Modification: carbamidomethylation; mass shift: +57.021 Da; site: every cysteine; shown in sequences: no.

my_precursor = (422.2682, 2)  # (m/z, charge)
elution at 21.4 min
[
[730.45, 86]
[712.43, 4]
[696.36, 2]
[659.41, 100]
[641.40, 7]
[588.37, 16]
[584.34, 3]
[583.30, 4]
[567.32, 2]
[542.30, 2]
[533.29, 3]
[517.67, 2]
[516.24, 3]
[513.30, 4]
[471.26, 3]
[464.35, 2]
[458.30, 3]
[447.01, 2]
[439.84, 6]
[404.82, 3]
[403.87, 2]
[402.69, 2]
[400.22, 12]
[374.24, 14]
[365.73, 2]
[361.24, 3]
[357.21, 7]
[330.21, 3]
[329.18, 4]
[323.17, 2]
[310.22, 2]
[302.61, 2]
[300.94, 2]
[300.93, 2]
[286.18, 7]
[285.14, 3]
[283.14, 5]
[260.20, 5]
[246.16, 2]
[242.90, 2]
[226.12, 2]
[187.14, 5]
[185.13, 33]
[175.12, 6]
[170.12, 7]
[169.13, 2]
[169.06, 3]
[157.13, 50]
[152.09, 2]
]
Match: LAAK[hydroxyisobutyryl]NLK - 45%; alternatively LAAK[hydroxyisobutyryl]NIK - 45%
Observed mass: 842.522 Da
Peak identities (best match): a2 (157.13), b2 (185.13), y2 (260.20), y4-NH3++ (286.18), int K[hydroxyisobutyryl]N (329.18), y5++ (330.21), y3-NH3 (357.21), y6++ (365.73), y3 (374.24), int AK[hydroxyisobutyryl]N (400.22), int AAK[hydroxyisobutyryl]N (471.26), int AK[hydroxyisobutyryl]NL (513.30), b5-NH3 (567.32), b5 (584.34), y4 (588.37), y5 (659.41), y6 (730.45)

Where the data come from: Digested with trypsin. Setup: Q Exactive HF, HCD.